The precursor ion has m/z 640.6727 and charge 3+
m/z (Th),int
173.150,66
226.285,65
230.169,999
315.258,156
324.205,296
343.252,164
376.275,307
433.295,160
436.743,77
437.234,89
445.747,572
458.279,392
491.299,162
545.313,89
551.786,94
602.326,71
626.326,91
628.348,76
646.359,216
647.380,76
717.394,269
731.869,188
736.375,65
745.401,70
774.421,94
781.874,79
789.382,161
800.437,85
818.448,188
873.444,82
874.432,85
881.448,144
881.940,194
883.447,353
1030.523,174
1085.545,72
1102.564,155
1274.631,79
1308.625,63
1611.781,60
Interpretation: (tmt)-IN(deam)STATPDQDRDK(tmt) (confidence 0.99)
Modified residues: a TMT 6/10/11-plex tag on the N-terminus, deamidation on N2 and a TMT 6/10/11-plex tag on K13
Molecular formula: C74[13C]8H136N20[15N]2O30
Monoisotopic mass: 1919.0002 Da
Precursor error: -2.0 ppm
Bond coverage: 10 of 12
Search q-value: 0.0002
Matched peaks: whole tag = 230.17 | y5++ = 445.75 | b2 = 458.28 | y1 = 376.28 | y3++ = 324.21 | b5 = 717.39 | b4 = 646.36 | y11++ = 731.87 | b6 = 818.45 | b8 = 1030.52 | b1 = 343.25 | y2 = 491.30 | y12++ = 789.38 | a1 = 315.26 | y7 = 1102.56 | y7++ = 551.79 | y5-NH3++ = 437.23 | b3 = 545.31 | b6-H2O = 800.44 | y5-H2O++ = 436.74 | b4-H2O = 628.35 | y7-NH3 = 1085.55 | y4-NH3 = 745.40

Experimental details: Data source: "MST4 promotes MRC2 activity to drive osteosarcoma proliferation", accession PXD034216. The sample is from Homo sapiens. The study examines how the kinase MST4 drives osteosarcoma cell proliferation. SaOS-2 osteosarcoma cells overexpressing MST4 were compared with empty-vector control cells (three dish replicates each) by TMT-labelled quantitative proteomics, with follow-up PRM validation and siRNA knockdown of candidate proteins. Sample details: strain: SaOS-2; material: osteosarcoma cells; tmt mix: MST4 overexpression and empty vector control, three replicates each. Digestion: trypsin. Mass spectrometer: Orbitrap Fusion. Fragmentation method: HCD.